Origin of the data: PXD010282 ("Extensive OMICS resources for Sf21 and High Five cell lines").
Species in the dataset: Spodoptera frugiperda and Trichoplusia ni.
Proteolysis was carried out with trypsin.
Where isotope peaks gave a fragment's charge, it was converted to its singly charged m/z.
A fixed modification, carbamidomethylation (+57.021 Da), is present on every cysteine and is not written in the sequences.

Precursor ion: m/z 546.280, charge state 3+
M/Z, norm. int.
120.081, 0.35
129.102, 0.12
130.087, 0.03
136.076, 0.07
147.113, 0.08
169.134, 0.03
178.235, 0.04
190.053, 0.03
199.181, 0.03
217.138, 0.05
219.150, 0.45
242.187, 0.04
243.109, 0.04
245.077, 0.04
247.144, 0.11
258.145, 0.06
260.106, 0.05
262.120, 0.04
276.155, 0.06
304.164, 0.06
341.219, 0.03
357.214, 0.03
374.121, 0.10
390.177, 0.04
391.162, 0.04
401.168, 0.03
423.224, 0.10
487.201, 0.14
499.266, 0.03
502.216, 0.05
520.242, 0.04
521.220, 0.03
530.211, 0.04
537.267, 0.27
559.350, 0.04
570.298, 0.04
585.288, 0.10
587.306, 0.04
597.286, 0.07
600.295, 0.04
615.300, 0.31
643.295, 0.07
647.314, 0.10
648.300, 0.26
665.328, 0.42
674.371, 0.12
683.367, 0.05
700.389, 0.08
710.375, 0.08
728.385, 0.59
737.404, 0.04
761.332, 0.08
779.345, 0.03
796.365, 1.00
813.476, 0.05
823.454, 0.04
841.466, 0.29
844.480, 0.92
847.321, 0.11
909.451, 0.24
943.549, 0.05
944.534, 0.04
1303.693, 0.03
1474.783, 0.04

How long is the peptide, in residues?
It contains 13 residues.

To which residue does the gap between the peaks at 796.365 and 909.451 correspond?
The distance between the peaks is 113.086, which fits the residue mass of leucine or isoleucine (L/I), 113.084.

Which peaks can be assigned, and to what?
120.08 is imm F, 129.10 is y1-H2O, 130.09 is y1-NH3, 147.11 is y1, 242.19 is b2, 243.11 is internal QN, 245.08 is internal DE, 258.15 is y2-H2O, 260.11 is internal MQ, 262.12 is internal NF, 276.16 is y2, 357.21 is b3, 374.12 is internal DEE, 390.18 is y6-NH3^2+, 391.16 is internal NFE, 423.22 is y3, 487.20 is internal DEEL, 502.22 is internal KDEE, 520.24 is y4-NH3, 521.22 is internal MQNF, 537.27 is y4, 587.31 is a5, 597.29 is b5-H2O, 615.30 is b5, 647.31 is y5-H2O, 648.30 is y5-NH3, 665.33 is y5, 700.39 is a6, 710.38 is b6-H2O, 728.39 is b6, 779.35 is y6-NH3, 796.37 is y6, 813.48 is a7, 823.45 is b7-H2O, 841.47 is b7, 909.45 is y7

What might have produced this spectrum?
LKDEELLMQNFEK
Match confidence: firm